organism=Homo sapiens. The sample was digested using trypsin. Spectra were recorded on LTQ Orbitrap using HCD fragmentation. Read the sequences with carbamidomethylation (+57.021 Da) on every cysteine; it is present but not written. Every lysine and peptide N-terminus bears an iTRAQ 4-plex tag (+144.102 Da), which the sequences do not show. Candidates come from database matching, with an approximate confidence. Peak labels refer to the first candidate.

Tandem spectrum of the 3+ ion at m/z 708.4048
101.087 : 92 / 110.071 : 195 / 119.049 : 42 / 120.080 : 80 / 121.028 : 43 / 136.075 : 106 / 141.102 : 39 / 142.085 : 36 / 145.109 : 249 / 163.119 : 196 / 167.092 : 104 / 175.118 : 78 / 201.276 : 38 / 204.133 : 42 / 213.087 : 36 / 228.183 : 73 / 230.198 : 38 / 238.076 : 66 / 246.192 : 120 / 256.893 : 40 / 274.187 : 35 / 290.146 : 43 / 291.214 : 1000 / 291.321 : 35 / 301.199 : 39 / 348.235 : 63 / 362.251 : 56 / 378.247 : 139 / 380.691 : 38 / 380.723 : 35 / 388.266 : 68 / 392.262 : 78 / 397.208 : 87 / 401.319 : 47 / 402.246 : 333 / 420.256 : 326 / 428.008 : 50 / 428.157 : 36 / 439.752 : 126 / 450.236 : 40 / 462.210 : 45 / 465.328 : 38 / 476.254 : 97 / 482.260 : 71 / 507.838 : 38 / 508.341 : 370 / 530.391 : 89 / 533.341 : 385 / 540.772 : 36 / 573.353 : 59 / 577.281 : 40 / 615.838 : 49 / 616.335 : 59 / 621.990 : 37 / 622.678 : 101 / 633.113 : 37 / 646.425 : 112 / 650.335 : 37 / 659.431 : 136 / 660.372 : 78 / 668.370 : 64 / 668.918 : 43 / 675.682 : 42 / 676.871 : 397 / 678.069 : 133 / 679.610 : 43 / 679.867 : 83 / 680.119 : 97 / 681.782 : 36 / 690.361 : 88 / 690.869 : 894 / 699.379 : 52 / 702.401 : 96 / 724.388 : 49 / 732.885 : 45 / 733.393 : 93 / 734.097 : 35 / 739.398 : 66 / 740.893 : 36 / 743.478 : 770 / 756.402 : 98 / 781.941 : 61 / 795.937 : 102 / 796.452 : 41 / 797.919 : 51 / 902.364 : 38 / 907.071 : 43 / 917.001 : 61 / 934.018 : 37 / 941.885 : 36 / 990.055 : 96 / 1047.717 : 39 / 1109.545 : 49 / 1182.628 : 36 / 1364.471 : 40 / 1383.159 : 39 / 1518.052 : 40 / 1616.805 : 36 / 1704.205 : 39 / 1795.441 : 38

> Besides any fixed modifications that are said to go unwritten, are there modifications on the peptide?
The answer is no.

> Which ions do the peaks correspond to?
| m/z | ion |
|---|---|
| 291.214 | y1 |
| 420.256 | y2 |
| 533.341 | y3 |
| 646.425 | y4 |
| 743.478 | y5 |
| 508.341 | y6^2+ |
| 732.885 | y9^2+ |
| 622.678 | y11^3+ |
| 530.391 | b2 |
| 659.431 | b3 |
| 690.869 | b7^2+ |
| 739.398 | b8^2+ |
| 795.937 | b9^2+ |
| 917.001 | b11^2+ |
| 274.187 | y1-NH3 |
| 402.246 | y2-H2O |
| 230.198 | a1 |
| 702.401 | precursor-H2O^3+ |
| 145.109 | intact tag |

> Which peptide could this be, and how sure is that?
{"LKECCEKPLLEK": 0.99}